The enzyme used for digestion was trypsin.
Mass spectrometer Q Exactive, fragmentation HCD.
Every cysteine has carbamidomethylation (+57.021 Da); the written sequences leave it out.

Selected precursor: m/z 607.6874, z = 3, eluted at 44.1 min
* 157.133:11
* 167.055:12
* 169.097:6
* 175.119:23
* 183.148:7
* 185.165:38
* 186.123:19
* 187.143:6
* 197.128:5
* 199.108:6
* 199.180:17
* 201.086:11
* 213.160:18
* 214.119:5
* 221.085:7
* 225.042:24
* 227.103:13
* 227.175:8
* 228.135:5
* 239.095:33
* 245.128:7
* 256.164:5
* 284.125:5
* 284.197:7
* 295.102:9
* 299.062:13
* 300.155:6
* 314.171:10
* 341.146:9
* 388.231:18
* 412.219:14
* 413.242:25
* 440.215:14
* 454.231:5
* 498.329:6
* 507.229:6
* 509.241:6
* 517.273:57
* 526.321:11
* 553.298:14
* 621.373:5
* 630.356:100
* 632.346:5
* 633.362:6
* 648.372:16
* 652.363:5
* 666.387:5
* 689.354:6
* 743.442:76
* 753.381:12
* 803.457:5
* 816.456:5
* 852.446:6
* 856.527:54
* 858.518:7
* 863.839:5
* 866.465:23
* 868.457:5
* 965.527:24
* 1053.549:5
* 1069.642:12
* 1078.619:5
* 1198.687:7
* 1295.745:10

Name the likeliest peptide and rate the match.
LVAEIPEGGVLLLENVR
Conf.: 0.99

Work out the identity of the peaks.
175.119 y1, 388.231 y3, 517.273 y4, 630.356 y5, 743.442 y6, 856.527 y7, 1069.642 y10, 1198.687 y11, 1295.745 y12, 648.372 y12++, 213.160 b2, 284.197 b3, 413.242 b4, 526.321 b5, 866.465 b9, 965.527 b10, 1078.619 b11, 185.165 a2, 498.329 a5, 186.123 NV-CO internal, 199.108 PE-CO internal, 199.180 LL-CO internal, 201.086 AE internal, 214.119 NV internal, 227.103 PE internal, 227.175 LL internal, 284.125 PEG internal, 300.155 VAE internal, 314.171 AEI internal, 341.146 PEGG internal, 440.215 PEGGV internal, 553.298 PEGGVL internal

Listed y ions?
y1, y3, y4, y5, y6, y7, y10, y11 and y12.